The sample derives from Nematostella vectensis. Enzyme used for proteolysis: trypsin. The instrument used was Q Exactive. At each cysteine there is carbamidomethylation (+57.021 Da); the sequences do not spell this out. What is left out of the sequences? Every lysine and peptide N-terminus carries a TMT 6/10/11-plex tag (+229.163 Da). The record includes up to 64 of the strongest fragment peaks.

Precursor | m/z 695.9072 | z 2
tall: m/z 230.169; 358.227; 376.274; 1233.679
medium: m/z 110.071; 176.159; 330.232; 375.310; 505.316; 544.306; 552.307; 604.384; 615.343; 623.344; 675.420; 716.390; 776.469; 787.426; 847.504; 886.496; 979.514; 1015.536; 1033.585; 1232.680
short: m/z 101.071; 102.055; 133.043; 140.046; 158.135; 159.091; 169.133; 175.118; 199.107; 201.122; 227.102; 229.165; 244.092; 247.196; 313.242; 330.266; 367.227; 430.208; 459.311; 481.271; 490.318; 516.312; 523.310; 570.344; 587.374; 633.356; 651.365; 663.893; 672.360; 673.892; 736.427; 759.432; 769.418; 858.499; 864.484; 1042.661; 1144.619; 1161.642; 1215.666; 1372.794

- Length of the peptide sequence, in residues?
  8 amino acid residues.

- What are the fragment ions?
  376.27 y1
505.32 y2
604.38 y3
675.42 y4
776.47 y5
847.50 y6
1033.59 y7
358.23 b1
544.31 b2
615.34 b3
716.39 b4
787.43 b5
886.50 b6
1015.54 b7
769.42 b5-H2O
330.23 a1
516.31 a2
759.43 a5
858.50 a6
430.21 internal-WATA
101.07 immonium Q
102.06 immonium E
159.09 immonium W
230.17 tag ion

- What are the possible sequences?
  QWATAVEK
Estimated probability: 0.99

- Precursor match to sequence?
  Calculated m/z: 695.9084; error: -1.7 ppm.

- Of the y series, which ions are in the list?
  y1, y2, y3, y4, y5, y6 and y7.

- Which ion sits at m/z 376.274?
  The identity of the m/z 376.274 peak is y1: the last residue (K), charge 1+.